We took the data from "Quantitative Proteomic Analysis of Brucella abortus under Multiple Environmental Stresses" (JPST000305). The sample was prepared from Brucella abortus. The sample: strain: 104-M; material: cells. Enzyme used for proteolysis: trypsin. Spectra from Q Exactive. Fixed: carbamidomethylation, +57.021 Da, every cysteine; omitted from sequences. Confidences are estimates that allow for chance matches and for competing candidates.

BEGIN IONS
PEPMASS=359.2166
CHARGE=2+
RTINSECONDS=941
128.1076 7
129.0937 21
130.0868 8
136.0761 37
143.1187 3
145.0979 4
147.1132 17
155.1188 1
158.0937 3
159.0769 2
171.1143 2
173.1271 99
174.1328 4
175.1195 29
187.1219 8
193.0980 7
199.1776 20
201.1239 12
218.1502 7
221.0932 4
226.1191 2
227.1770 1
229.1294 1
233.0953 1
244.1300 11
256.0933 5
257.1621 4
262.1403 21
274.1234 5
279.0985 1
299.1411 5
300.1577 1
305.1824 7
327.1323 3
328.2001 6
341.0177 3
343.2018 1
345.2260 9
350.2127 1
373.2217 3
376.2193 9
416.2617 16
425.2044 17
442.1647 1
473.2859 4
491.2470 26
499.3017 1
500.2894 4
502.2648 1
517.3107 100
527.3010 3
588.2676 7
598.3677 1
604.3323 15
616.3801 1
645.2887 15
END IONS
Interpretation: TVTAAVR (99%)
Error: +0.8 ppm
Cleavages seen: 5 of 6
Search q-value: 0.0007
Protein: Long-chain acyl-CoA thioester hydrolase, hypothetical (BruAb1_1502, Q57C04)
Species: Brucella abortus
Measured neutral mass: 716.419 Da
Residues whose order the peaks leave open: A5-V6
Peak identities: y1 at 175.1195 | y3 at 345.2260 | y4 at 416.2617 | y5 at 517.3107 | y6 at 616.3801 | b2 at 201.1239 | y1-NH3 at 158.0937 | y2-NH3 at 257.1621 | y3-NH3 at 328.2001 | y5-H2O at 499.3017 | y5-NH3 at 500.2894 | y6-H2O at 598.3677 | a2 at 173.1271 | p-H2O^2 at 350.2127 | internal AV-CO at 143.1187 | internal AV at 171.1143 | internal TAA-H2O at 226.1191 | internal TAA at 244.1300 | a2 iso1 at 174.1328